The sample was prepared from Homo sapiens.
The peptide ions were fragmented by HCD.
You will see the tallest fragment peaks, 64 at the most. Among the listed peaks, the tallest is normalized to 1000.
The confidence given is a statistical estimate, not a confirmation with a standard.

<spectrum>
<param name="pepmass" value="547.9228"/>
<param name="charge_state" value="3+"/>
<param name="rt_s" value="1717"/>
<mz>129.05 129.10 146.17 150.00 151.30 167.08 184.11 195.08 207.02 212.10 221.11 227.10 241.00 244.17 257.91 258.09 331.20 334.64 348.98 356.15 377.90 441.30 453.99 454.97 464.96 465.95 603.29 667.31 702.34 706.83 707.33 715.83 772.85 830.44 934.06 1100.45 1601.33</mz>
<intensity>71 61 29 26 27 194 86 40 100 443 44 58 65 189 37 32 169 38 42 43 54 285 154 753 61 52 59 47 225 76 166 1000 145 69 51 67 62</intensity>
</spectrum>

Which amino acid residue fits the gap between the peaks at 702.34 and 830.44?
A gap of 128.10 fits lysine (K), residue mass 128.09.

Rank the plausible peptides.
PNPEENMKQQDSPK
Certainty: high

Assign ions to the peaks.
y1-H2O (129.10); a2 (184.11); b2-NH3 (195.08); b2 (212.10); PE internal (227.10); y2 (244.17); y3 (331.20); PEE internal (356.15); y11(2+) (667.31); y6 (702.34); y12-H2O(2+) (706.83); y12(2+) (715.83); y13(2+) (772.85); y7 (830.44)

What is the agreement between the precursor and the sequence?
m/z calculated: 547.9228. Resulting error: +0.1 ppm.